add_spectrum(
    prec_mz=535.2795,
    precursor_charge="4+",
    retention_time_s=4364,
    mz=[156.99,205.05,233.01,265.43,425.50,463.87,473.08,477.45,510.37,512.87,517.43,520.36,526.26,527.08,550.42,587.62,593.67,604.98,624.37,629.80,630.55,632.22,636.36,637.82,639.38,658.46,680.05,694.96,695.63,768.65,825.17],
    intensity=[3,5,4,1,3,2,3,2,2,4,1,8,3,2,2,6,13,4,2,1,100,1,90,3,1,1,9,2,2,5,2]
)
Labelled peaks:
205.05,a2
233.01,b2
425.50,y10+++
473.08,b4-NH3
512.87,y12+++
550.42,y13+++
593.67,y14+++
636.36,y15+++
658.46,y5
680.05,y16+++
694.96,y11++
768.65,y12++
825.17,y13++
Rank 1: TMQEIFDMEKNIELLRK - 0.99
Modifications: none
Mass error: -1.1 ppm
Explained intensity: 50%
Neutral mass: 2137.089 Da

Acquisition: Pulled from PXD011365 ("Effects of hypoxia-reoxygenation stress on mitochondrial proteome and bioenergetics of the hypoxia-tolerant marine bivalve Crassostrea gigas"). The sample was prepared from Magallana gigas. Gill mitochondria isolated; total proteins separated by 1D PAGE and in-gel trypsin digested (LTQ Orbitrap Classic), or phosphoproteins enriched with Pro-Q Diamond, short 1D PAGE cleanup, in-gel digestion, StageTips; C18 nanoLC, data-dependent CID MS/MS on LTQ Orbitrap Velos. Proteolytic enzyme: trypsin. Fragmentation by CID. The fragment scans are low resolution (about ±0.5 m/z).